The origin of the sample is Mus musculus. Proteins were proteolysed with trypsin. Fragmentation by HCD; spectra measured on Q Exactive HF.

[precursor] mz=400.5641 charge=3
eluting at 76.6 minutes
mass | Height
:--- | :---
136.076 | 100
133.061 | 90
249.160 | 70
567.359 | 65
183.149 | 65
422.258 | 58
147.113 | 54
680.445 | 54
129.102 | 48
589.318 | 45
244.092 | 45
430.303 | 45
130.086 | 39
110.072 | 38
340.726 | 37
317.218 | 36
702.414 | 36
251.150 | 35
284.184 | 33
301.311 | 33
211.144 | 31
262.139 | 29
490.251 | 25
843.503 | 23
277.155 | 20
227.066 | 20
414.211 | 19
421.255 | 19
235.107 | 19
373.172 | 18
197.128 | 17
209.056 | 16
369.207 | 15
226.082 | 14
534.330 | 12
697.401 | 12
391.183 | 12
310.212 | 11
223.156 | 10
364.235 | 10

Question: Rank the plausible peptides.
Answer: DQLYLHIGLK (prob. 99%)

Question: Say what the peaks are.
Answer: imm Y (136.076), internal-LY-CO (249.160), y5 (567.359), y7(2+) (422.258), y1 (147.113), y6 (680.445), y1-H2O (129.102), b2 (244.092), y4 (430.303), y1-NH3 (130.086), imm H (110.072), y6(2+) (340.726), y3 (317.218), internal-LH (251.150), y5(2+) (284.184), y7 (843.503), internal-LY (277.155), b2-NH3 (227.066), internal-YLH (414.211), internal-LHIG (421.255), b2-H2O (226.082), internal-LH-CO (223.156), internal-LHI (364.235)

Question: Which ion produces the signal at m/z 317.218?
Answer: That peak, m/z 317.218, is y3: the last 3 residues (GLK), charge 1+.

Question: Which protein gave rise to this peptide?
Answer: Neuroligin-1 (Nlgn1, Q99K10), residues 602 to 611 (not unique: other genes encoding it, 2).

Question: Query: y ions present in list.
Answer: y1, y3, y4, y5, y6 and y7.

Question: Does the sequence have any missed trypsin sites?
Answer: The peptide contains none.